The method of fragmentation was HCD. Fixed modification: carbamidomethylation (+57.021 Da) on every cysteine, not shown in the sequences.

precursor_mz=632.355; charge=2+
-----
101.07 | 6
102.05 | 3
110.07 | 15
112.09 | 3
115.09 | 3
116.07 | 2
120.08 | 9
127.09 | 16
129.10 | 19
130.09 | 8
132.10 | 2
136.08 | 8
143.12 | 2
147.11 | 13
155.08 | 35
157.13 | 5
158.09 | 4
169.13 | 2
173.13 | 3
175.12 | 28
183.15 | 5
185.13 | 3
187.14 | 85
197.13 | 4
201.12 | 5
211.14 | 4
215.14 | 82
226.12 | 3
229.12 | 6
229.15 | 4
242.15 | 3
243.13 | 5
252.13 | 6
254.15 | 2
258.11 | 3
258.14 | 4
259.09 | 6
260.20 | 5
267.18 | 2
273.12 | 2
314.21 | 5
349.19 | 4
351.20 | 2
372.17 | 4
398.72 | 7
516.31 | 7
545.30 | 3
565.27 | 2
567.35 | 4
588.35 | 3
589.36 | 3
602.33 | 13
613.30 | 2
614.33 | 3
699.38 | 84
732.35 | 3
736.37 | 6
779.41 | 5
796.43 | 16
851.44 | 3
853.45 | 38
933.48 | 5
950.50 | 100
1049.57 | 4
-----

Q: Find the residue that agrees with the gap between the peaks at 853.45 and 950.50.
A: The interval measures 97.05 and matches proline (P), residue mass 97.05.

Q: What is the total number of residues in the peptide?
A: 13 residues.

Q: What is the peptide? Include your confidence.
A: TLVPGPPGSSRPV
Assignment confidence: 0.99

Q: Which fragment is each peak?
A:
112.09,immonium R-NH3
127.09,internal PG-CO
155.08,internal PG
187.14,a2
197.13,b2-H2O
215.14,b2
252.13,internal PGP
254.15,internal VPG
314.21,b3
349.19,internal PGPP
351.20,internal VPGP
398.72,y8++
545.30,y5
602.33,y6
699.38,y7
779.41,y8-NH3
796.43,y8
853.45,y9
933.48,y10-NH3
950.50,y10
1049.57,b11